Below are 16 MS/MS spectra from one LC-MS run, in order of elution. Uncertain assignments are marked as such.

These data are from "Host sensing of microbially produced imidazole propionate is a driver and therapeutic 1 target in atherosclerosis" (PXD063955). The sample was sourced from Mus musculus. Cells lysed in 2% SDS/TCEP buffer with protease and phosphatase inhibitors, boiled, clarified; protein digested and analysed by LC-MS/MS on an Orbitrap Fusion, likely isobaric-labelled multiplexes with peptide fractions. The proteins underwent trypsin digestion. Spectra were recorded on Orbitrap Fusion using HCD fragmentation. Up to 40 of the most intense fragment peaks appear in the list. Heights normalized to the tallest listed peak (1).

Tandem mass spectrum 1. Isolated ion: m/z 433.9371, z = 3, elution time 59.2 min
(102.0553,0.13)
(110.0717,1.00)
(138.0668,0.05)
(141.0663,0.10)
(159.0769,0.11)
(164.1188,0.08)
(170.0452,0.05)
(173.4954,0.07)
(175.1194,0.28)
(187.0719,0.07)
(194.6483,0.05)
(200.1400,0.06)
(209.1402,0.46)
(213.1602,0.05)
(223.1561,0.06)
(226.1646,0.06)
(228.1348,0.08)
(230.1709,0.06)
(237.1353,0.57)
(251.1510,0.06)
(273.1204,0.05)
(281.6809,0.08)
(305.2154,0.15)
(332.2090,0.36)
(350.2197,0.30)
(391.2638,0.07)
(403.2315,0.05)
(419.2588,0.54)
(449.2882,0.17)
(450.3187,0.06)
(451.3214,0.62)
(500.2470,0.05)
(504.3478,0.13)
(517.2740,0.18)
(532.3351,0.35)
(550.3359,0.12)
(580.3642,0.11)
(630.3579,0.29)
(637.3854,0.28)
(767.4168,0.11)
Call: HVLVTLGEK(+304.21) (99%)
Modified residues: a TMTpro tag on K9
Backbone bonds with an ion: 7 of 8
Assigned peaks:
mz,ion
102.0553,E immonium
110.0717,H immonium
159.0769,GE-CO internal
187.0719,GE internal
209.1402,a2
213.1602,VL internal
226.1646,y1^2+
237.1353,b2
281.6809,y2-H2O^2+
305.2154,tag ion
350.2197,b3
449.2882,b4
451.3214,y1
532.3351,y7^2+
550.3359,b5
580.3642,y2
637.3854,y3

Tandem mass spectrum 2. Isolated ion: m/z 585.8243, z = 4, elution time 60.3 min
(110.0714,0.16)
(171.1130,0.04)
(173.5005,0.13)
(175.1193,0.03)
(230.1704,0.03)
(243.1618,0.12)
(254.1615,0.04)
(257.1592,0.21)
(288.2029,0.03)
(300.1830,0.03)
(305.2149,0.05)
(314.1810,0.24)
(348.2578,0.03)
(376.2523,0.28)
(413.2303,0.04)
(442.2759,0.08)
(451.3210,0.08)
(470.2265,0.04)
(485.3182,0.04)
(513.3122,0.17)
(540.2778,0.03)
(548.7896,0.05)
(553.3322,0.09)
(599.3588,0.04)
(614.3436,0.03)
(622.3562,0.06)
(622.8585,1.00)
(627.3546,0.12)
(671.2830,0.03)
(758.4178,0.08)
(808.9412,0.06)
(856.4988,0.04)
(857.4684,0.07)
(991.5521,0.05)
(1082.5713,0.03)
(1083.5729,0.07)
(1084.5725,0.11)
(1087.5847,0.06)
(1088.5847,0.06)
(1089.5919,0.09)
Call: (+304.21)-AHNPTGVDPRPEQWK(+304.21) (99%)
Modified residues: a TMTpro tag on the N-terminus and a TMTpro tag on K15
Backbone bonds with an ion: 8 of 14
Assigned peaks:
mz,ion
110.0714,H immonium
254.1615,PR internal
257.1592,b2^2+
305.2149,tag ion
314.1810,b3^2+
348.2578,a1
376.2523,b1
413.2303,b5^2+
451.3210,y1
470.2265,PTGVD internal
485.3182,a2
513.3122,b2
540.2778,b8-NH3^2+
548.7896,b8^2+
599.3588,a3
614.3436,y7-NH3^2+
622.8585,y7^2+
627.3546,b3
758.4178,y10^2+
808.9412,y11^2+
857.4684,y12^2+
991.5521,y5

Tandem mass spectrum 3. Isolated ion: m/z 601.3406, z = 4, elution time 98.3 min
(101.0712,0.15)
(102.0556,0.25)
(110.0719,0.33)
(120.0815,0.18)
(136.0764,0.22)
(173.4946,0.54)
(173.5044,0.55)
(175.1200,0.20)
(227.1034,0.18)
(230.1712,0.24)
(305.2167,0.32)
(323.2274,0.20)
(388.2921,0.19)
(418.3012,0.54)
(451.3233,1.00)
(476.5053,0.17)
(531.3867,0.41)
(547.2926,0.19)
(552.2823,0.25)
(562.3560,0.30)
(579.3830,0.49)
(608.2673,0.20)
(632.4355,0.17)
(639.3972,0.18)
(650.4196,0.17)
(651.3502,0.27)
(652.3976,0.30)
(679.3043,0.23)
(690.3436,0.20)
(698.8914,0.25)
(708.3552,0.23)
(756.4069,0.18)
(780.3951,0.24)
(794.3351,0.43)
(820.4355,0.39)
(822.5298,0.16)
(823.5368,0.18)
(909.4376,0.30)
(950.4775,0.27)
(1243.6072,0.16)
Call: (+304.21)-LITQTFNHHN(+0.98)QLAQK(+304.21) (75%); or (+304.21)-LITQTFN(+0.98)HHNQLAQK(+304.21) (15%)
The site of the modification is ambiguous.
Assigned peaks (top candidate):
mz,ion
101.0712,Q immonium
110.0719,H immonium
120.0815,F immonium
305.2167,tag ion
418.3012,b1
451.3233,y1
531.3867,b2
547.2926,b11^3+
562.3560,y2-NH3
579.3830,y2
632.4355,b3
650.4196,y3
651.3502,b14^3+
698.8914,b9^2+
756.4069,b10^2+
820.4355,b11^2+

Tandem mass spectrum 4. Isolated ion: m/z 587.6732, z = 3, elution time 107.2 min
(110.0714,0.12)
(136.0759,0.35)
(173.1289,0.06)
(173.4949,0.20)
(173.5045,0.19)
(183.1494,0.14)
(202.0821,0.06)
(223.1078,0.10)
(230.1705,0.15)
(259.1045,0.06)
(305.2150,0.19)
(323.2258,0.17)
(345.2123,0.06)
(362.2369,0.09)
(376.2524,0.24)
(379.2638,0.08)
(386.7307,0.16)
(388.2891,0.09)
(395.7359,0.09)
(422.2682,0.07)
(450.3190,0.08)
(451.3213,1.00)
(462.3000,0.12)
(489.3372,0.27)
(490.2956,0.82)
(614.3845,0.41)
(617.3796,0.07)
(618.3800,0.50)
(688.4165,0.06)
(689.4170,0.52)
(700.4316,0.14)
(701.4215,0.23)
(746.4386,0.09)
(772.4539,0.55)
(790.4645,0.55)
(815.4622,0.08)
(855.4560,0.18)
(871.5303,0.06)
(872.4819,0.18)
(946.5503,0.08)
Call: (+304.21)-ALQ(+0.98)ATVGNSYK(+304.21) (99%)
Modified residues: a TMTpro tag on the N-terminus, deamidation on Q3 and a TMTpro tag on K11
Backbone bonds with an ion: 10 of 10
Assigned peaks:
mz,ion
136.0759,Y immonium
202.0821,NS internal
259.1045,GNS internal
305.2150,tag ion
376.2524,b1
451.3213,y1
489.3372,b2
614.3845,y2
618.3800,b3
689.4170,b4
701.4215,y3
772.4539,b5-H2O
790.4645,b5
815.4622,y4
855.4560,y5-NH3
871.5303,b6-H2O
872.4819,y5
946.5503,b7

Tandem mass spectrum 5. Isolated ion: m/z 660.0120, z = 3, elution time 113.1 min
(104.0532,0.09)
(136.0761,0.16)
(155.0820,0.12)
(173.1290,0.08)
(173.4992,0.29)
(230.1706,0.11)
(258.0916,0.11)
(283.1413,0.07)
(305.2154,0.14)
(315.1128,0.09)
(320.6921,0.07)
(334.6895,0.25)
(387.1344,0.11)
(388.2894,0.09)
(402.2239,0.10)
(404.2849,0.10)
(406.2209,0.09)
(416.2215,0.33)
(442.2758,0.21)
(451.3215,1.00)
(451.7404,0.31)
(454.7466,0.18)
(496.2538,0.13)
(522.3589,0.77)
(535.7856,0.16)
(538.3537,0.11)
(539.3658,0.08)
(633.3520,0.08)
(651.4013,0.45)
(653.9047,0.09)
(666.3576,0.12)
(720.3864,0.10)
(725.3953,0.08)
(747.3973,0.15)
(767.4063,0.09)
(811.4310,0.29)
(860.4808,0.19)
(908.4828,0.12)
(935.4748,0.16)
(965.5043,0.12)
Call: GAGTGGLGLTVEGPC(+57.02)EAK(+304.21) (90%)
Modified residues: carbamidomethylation on C15 and a TMTpro tag on K18
Backbone bonds with an ion: 6 of 17
Assigned peaks:
mz,ion
155.0820,GP internal
258.0916,PC(+57.02) internal
305.2154,tag ion
315.1128,GPC(+57.02) internal
387.1344,PC(+57.02)E internal
406.2209,y4^2+
451.3215,y1
454.7466,y5^2+
496.2538,b7-H2O
522.3589,y2
651.4013,y3
666.3576,b9-H2O
767.4063,b10-H2O
811.4310,y4
908.4828,y5
965.5043,y6

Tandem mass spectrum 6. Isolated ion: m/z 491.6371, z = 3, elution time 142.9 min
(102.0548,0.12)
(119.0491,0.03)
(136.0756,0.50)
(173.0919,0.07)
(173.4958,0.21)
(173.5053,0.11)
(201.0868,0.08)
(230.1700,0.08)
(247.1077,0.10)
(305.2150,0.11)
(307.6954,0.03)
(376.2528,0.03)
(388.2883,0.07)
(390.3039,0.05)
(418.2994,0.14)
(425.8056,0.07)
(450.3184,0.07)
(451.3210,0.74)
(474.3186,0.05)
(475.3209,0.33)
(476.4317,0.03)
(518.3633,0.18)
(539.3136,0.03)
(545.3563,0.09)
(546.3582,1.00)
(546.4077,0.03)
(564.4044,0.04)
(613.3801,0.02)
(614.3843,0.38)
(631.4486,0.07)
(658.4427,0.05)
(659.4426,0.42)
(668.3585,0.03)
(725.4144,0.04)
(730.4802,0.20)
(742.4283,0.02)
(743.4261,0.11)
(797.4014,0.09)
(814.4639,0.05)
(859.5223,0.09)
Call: (+304.21)-LGAIAEYK(+304.21) (99%)
Modified residues: a TMTpro tag on the N-terminus and a TMTpro tag on K8
Backbone bonds with an ion: 7 of 7
Assigned peaks:
mz,ion
102.0548,E immonium
136.0756,Y immonium
173.0919,AE-CO internal
201.0868,AE internal
305.2150,tag ion
307.6954,y2^2+
390.3039,a1
418.2994,b1
451.3210,y1
475.3209,b2
518.3633,a3
546.3582,b3
614.3843,y2
631.4486,a4
659.4426,b4
725.4144,y3-H2O
730.4802,b5
743.4261,y3
814.4639,y4
859.5223,b6

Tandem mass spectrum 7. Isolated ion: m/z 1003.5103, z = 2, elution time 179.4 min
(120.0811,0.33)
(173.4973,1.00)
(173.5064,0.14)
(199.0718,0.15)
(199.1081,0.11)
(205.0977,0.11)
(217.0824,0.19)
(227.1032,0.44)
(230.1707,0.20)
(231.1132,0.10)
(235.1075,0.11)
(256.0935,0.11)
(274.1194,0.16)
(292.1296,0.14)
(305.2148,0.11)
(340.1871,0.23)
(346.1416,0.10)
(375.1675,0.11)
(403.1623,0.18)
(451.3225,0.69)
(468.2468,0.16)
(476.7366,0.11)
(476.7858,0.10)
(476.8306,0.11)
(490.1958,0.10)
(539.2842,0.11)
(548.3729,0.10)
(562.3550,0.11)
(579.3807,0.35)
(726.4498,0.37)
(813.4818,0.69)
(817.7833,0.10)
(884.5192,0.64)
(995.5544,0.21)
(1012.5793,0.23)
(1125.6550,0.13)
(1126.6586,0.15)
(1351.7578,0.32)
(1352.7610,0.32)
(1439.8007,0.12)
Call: FGSEFSPELQASFQK(+304.21) (99%)
Modified residues: a TMTpro tag on K15
Backbone bonds with an ion: 10 of 14
Assigned peaks:
mz,ion
120.0811,F immonium
199.0718,SE-H2O internal
199.1081,PE-CO internal
205.0977,b2
217.0824,SE internal
227.1032,PE internal
235.1075,FS internal
274.1194,b3-H2O
292.1296,b3
305.2148,tag ion
340.1871,PEL internal
403.1623,b4-H2O
451.3225,y1
468.2468,PELQ internal
539.2842,PELQA internal
562.3550,y2-NH3
579.3807,y2
726.4498,y3
813.4818,y4
884.5192,y5
995.5544,y6-NH3
1012.5793,y6
1125.6550,y7
1126.6586,y7 iso1
1351.7578,y9
1352.7610,y9 iso1

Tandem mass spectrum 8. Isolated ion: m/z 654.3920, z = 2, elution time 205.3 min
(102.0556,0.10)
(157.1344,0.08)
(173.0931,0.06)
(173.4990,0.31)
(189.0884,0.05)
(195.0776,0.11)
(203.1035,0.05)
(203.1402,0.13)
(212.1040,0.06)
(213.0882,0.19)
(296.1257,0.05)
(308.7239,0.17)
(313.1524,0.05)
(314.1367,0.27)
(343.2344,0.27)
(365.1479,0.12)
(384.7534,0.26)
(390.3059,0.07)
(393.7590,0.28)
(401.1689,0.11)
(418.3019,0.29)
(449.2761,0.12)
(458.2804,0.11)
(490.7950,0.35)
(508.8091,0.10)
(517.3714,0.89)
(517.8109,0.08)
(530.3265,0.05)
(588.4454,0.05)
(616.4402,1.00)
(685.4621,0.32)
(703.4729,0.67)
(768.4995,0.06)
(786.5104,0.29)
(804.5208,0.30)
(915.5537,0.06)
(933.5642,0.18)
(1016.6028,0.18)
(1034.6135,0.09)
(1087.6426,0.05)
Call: (+304.21)-LVVSTQ(+0.98)TALA (99%)
Modified residues: a TMTpro tag on the N-terminus and deamidation on Q6
Backbone bonds with an ion: 8 of 9
Assigned peaks:
mz,ion
173.0931,TA internal
189.0884,ST internal
203.1402,y2
390.3059,a1
418.3019,b1
517.3714,b2
588.4454,a3
616.4402,b3
685.4621,b4-H2O
703.4729,b4
786.5104,b5-H2O
804.5208,b5
915.5537,b6-H2O
933.5642,b6
1016.6028,b7-H2O
1034.6135,b7
1087.6426,b8-H2O

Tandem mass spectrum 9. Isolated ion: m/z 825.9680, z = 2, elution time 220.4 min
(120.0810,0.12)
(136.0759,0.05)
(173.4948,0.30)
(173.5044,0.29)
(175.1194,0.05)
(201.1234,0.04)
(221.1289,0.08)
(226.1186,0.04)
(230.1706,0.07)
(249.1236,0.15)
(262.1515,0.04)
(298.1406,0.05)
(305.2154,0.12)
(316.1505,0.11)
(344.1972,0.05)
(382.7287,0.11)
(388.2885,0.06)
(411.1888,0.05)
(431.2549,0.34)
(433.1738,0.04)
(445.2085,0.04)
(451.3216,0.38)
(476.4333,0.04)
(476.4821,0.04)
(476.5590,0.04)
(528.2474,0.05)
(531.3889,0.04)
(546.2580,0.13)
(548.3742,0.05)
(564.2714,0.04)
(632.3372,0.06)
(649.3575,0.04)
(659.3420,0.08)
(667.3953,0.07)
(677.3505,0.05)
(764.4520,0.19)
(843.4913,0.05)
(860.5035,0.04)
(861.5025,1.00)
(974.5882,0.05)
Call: TFISDLLPPTDK(+304.21) (99%)
Modified residues: a TMTpro tag on K12
Backbone bonds with an ion: 7 of 11
Assigned peaks:
mz,ion
120.0810,F immonium
201.1234,IS internal
221.1289,a2
249.1236,b2
298.1406,ISD-H2O internal
305.2154,tag ion
316.1505,ISD internal
344.1972,b3-H2O
411.1888,PPTD internal
451.3216,y1
546.2580,b5-H2O
564.2714,b5
649.3575,a6
659.3420,b6-H2O
667.3953,y3
677.3505,b6
764.4520,y4
843.4913,y5-H2O
861.5025,y5
974.5882,y6

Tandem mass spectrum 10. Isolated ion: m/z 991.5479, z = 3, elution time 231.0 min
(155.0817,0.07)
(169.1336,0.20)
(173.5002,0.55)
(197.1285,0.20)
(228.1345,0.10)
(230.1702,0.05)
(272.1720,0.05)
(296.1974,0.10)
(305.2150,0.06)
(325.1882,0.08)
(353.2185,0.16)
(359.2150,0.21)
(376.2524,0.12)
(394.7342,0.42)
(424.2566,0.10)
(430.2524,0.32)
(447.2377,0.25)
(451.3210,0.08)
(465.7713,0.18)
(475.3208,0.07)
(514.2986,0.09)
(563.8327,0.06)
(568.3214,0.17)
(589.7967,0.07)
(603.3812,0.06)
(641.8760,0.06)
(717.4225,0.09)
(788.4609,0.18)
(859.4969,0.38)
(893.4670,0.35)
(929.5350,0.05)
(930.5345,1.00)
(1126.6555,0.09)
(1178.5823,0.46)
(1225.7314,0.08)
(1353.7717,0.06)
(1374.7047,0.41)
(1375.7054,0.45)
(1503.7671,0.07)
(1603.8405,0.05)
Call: (+304.21)-AVQGGAAAPVVGAVQP(+15.99)VPGMPPMPQAPR picked at isotope +2 (85%)
Modified residues: a TMTpro tag on the N-terminus and oxidation on P16
Backbone bonds with an ion: 14 of 27
Assigned peaks:
mz,ion
155.0817,PG internal
169.1336,PV-CO internal
197.1285,PV internal
228.1345,VQ internal
272.1720,y2
296.1974,PVV internal
305.2150,tag ion
353.2185,PVVG internal
376.2524,b1
424.2566,PVVGA internal
447.2377,y8^2+
475.3208,b2
568.3214,y5
589.7967,y11^2+
603.3812,b3
717.4225,b5
788.4609,b6
859.4969,b7
893.4670,y8
930.5345,b8
1126.6555,b10
1178.5823,y11
1225.7314,b11
1353.7717,b13

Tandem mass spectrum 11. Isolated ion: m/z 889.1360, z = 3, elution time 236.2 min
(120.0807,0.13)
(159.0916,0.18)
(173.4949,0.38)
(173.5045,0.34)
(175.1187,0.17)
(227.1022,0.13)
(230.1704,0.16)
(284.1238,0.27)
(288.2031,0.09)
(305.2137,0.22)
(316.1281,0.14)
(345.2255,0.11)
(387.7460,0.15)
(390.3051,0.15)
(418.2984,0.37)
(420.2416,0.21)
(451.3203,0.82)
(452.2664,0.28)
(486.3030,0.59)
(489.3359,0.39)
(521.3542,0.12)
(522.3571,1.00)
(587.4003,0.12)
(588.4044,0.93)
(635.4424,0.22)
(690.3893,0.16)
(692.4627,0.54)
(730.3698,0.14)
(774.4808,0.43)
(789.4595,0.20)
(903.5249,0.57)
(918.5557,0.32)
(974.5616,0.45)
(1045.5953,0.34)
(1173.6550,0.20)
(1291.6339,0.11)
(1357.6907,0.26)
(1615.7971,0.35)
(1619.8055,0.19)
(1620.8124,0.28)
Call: (+304.21)-LAVWEAAQN(+0.98)GTDEGPEGLAK(+304.21) (85%)
Modified residues: a TMTpro tag on the N-terminus, deamidation on N9 and a TMTpro tag on K20
Backbone bonds with an ion: 13 of 19
Assigned peaks:
mz,ion
159.0916,W immonium
227.1022,PE internal
284.1238,EGP internal
305.2137,tag ion
316.1281,WE internal
390.3051,a1
418.2984,b1
451.3203,y1
489.3359,b2
522.3571,y2
588.4044,b3
635.4424,y3
692.4627,y4
774.4808,b4
903.5249,b5
918.5557,y6
974.5616,b6
1045.5953,b7
1173.6550,b8
1620.8124,y13

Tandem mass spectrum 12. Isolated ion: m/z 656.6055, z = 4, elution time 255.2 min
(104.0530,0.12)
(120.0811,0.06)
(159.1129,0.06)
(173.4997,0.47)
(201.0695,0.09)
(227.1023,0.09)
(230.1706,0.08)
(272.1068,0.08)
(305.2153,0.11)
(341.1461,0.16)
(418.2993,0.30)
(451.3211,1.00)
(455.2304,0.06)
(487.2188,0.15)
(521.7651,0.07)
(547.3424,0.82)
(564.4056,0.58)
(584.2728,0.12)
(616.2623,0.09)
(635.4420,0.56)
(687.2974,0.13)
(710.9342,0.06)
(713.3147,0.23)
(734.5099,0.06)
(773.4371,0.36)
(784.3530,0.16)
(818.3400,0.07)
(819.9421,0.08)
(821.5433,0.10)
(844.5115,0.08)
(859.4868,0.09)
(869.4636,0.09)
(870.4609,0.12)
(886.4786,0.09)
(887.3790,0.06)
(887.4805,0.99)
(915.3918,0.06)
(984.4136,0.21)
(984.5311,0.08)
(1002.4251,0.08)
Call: (+304.21)-LEPENPPPYEEAMSVALK(+304.21) picked at isotope +1 (99%)
Modified residues: a TMTpro tag on the N-terminus and a TMTpro tag on K18
Backbone bonds with an ion: 10 of 17
Assigned peaks:
mz,ion
104.0530,M immonium
227.1023,EP internal
305.2153,tag ion
341.1461,PEN internal
418.2993,b1
451.3211,y1
455.2304,PPPY internal
487.2188,PPYE internal
547.3424,b2
564.4056,y2
584.2728,PPPYE internal
616.2623,PPYEE internal
635.4420,y3
687.2974,PPYEEA internal
713.3147,PPPYEE internal
734.5099,y4
773.4371,b4
819.9421,y12^2+
821.5433,y5
859.4868,a5
869.4636,b5-H2O
870.4609,b5-NH3
887.4805,b5
984.5311,b6

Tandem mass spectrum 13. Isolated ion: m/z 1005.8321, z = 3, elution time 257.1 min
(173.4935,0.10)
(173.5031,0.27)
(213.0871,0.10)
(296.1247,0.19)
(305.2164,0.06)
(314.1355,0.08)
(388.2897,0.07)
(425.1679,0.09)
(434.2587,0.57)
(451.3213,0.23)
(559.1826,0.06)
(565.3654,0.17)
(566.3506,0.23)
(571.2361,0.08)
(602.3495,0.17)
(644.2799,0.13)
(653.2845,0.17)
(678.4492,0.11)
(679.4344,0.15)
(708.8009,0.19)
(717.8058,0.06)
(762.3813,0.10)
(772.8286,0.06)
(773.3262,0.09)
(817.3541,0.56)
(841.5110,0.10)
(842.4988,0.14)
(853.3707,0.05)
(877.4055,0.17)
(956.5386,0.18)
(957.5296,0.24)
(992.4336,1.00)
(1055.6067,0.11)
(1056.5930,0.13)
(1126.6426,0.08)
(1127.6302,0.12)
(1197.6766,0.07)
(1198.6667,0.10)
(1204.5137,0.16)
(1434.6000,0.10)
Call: (+304.21)-EPAC(+57.02)DDPDTEQAALAAVDYIN(+0.98)K(+304.21) (60%); or (+304.21)-EPAC(+57.02)DDPDTEQAALAAVDYINK(+304.21) picked at isotope +1 (20%)
Deamidation and a 13C precursor both add about 1 Da.
Assigned peaks (top candidate):
mz,ion
213.0871,DP internal
296.1247,PDT-H2O internal
305.2164,tag ion
314.1355,PDT internal
434.2587,b1
451.3213,y1
559.1826,PAC(+57.02)DD internal
566.3506,y2
571.2361,PDTEQ internal
602.3495,b3
679.4344,y3
762.3813,b4
842.4988,y4
877.4055,b5
957.5296,y5
992.4336,b6
1056.5930,y6
1127.6302,y7
1198.6667,y8
1204.5137,b8
1434.6000,b10

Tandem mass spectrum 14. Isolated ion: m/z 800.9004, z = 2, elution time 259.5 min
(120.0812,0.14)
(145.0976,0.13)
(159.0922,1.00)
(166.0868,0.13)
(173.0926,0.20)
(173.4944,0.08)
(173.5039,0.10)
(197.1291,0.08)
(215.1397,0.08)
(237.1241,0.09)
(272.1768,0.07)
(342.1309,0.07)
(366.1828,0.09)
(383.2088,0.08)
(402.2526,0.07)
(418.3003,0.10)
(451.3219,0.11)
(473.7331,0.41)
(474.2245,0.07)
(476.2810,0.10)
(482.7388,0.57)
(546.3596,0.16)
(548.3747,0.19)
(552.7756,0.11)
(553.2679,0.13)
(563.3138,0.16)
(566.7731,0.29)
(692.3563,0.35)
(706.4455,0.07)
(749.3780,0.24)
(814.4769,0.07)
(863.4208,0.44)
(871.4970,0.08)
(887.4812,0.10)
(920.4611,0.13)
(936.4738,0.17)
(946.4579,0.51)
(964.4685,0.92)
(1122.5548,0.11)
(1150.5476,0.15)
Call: (+304.21)-GNSEGNTWLTAF (99%)
Modified residues: a TMTpro tag on the N-terminus
Backbone bonds with an ion: 9 of 11
Assigned peaks:
mz,ion
120.0812,F immonium
145.0976,TA-CO internal
159.0922,W immonium
166.0868,y1
173.0926,TA internal
197.1291,LT-H2O internal
215.1397,LT internal
237.1241,y2
476.2810,b2
563.3138,b3
692.3563,b4
749.3780,b5
863.4208,b6
936.4738,a7
946.4579,b7-H2O
964.4685,b7
1122.5548,a8
1150.5476,b8

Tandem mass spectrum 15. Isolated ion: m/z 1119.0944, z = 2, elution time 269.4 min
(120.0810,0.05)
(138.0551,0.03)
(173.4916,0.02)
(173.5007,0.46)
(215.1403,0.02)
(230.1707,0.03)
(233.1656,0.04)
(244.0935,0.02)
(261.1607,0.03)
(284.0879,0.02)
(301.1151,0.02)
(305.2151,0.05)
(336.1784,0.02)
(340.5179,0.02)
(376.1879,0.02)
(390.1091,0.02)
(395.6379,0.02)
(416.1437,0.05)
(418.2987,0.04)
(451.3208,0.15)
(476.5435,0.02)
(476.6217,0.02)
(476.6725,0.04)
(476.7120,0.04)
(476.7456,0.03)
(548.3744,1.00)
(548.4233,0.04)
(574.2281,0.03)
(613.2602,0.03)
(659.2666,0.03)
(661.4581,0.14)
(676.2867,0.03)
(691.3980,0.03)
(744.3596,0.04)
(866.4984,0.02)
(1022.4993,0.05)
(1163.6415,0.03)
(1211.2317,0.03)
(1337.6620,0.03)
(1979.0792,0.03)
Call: FLDGNELTLADC(+57.02)NLLPK(+304.21) (90%)
Modified residues: carbamidomethylation on C12 and a TMTpro tag on K17
Backbone bonds with an ion: 6 of 16
Assigned peaks:
mz,ion
120.0810,F immonium
215.1403,LT internal
233.1656,a2
244.0935,NE internal
261.1607,b2
301.1151,GNE internal
305.2151,tag ion
376.1879,b3
390.1091,DC(+57.02)N internal
416.1437,DGNE internal
451.3208,y1
548.3744,y2
659.2666,b6-NH3
661.4581,y3
1163.6415,y7

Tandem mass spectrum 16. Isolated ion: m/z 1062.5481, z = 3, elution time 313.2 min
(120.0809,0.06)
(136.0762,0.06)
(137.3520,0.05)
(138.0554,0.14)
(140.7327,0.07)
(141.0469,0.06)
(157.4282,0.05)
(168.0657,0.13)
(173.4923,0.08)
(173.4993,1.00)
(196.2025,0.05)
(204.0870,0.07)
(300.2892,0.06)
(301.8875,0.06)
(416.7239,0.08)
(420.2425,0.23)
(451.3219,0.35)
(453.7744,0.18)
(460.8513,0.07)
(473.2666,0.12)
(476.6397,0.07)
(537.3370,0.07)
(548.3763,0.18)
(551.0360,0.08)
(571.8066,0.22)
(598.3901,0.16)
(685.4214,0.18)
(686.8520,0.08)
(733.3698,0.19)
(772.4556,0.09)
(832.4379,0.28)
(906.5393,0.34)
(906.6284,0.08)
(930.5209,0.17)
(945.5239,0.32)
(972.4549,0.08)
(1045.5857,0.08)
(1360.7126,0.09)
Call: (+304.21)-DPSEVLGTGAEVDYLEQFGTSSFK(+304.21) picked at isotope +1 (90%)
Modified residues: a TMTpro tag on the N-terminus and a TMTpro tag on K24
Backbone bonds with an ion: 9 of 23
Assigned peaks:
mz,ion
120.0809,F immonium
136.0762,Y immonium
420.2425,b1
451.3219,y1
598.3901,y2
685.4214,y3
733.3698,b4
772.4556,y4
832.4379,b5
930.5209,y6
945.5239,b6